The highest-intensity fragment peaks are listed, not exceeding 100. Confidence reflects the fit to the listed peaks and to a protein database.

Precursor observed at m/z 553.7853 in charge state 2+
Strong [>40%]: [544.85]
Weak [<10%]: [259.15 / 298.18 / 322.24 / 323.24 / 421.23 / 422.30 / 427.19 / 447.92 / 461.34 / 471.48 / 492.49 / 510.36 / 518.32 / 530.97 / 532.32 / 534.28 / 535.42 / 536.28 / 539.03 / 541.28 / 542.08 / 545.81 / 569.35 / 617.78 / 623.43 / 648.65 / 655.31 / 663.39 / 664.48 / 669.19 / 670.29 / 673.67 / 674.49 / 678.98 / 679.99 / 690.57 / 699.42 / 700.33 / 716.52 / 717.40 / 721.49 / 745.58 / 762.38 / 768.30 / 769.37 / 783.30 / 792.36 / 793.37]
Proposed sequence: QWEELVFR (confidence 0.99)
Modifications: none
Formula: C52H75N13O14
Mass error: +0.4 ppm
Matched intensity: 68%
Backbone bonds with an ion: 5 of 7
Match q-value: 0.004
What each peak is:
m/z 322.24: y2 +FR
m/z 421.23: y3 +V
m/z 534.28: y4 +L
m/z 663.39: y5 +E
m/z 792.36: y6 +E
m/z 298.18: b2-NH3
m/z 427.19: b3-NH3
m/z 669.19: b5-NH3
m/z 768.30: b6-NH3
m/z 544.85: precursor-H2O²⁺
m/z 422.30: y3 iso1
m/z 664.48: y5 iso1
m/z 670.29: b5-NH3 iso1
m/z 769.37: b6-NH3 iso1
m/z 793.37: y6 iso1

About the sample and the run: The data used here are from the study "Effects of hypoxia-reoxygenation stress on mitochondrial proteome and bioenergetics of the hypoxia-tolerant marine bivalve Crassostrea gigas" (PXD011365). Species: Magallana gigas. Sample details: material: gill mitochondria; extract: phosphoprotein-enriched mitochondrial proteins. Proteins were subjected to digestion with trypsin. Low-resolution MS/MS; allow 0.5 m/z on fragment masses.